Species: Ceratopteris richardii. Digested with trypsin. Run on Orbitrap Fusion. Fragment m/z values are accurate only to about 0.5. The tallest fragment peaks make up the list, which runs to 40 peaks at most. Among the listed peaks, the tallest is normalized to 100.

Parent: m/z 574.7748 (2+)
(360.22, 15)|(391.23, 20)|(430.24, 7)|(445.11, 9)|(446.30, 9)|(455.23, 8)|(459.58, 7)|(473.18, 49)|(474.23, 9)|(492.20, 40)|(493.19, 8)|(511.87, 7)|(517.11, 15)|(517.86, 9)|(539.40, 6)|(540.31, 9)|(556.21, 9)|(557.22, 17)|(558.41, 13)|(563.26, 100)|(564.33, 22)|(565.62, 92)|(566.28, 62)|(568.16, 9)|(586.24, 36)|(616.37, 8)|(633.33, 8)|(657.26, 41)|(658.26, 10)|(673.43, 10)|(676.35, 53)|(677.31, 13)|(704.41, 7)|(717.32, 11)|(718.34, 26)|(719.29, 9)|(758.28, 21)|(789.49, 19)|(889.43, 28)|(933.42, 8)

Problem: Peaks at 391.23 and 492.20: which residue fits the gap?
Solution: The two peaks differ by 100.97; this matches threonine (T), residue mass 101.05.

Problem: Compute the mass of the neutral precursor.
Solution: Taking the proton mass 1.00728 off the m/z and then multiplying by 2 gives 1147.535 Da.

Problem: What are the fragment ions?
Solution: y5 at 563.26 | precursor-H2O++ at 565.62 | y6 at 676.35 | b4 at 473.18 | b6 at 657.26 | y4 at 492.20 | b5 at 586.24 | y5 iso1 at 564.33 | b7 at 758.28 | y3 at 391.23 | y7 at 789.49 | b3 at 360.22 | y6 iso1 at 677.31 | b6 iso1 at 658.26 | a4 at 445.11 | b5-H2O at 568.16 | y4 iso1 at 493.19 | b4-H2O at 455.23 | y8++ at 459.58

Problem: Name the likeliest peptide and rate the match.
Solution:
  DDELLATDTR (confidence 0.99)

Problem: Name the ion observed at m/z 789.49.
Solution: The peak at m/z 789.49 is the ion y7, which here means the last 7 residues (LLATDTR), charge 1+.

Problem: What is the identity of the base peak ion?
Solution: The peak at m/z 563.26 is the ion y5, which here means the last 5 residues (ATDTR), charge 1+.

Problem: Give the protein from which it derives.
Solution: NAD(P)-binding domain-containing protein (KP509_28G042600, A0A8T2RDC5), residues 237 to 246.